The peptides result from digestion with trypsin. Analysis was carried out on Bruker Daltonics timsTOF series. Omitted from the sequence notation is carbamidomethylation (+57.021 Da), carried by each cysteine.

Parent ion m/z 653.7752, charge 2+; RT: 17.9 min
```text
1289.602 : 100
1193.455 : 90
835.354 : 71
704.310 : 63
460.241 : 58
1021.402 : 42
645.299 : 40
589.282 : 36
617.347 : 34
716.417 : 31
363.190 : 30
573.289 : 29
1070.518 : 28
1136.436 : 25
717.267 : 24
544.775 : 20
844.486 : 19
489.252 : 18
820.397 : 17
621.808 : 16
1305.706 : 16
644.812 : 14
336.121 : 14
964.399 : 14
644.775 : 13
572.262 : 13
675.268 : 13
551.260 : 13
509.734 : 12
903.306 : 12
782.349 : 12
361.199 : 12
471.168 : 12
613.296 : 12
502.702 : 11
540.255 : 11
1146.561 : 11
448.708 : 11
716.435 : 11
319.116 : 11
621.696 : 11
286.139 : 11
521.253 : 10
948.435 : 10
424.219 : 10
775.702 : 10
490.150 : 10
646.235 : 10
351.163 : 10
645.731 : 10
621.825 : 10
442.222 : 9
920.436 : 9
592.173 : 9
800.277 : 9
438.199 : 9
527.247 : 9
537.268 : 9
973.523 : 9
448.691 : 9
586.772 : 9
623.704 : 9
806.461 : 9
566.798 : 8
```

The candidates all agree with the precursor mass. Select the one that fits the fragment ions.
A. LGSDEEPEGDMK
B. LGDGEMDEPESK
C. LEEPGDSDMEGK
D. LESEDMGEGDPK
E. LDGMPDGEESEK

Which one? B, LGDGEMDEPESK.

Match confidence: 0.99
Peak labels:
| m/z | ion |
|---|---|
| 286.139 | b3 |
| 363.190 | y3 |
| 442.222 | y4-H2O |
| 460.241 | y4 |
| 471.168 | int DEPE |
| 502.702 | y9-NH3++ |
| 572.262 | y5-NH3 |
| 589.282 | y5 |
| 644.775 | prec-H2O++ |
| 704.310 | y6 |
| 835.354 | y7 |
| 964.399 | y8 |
| 1021.402 | y9 |
| 1136.436 | y10 |
| 1193.455 | y11 |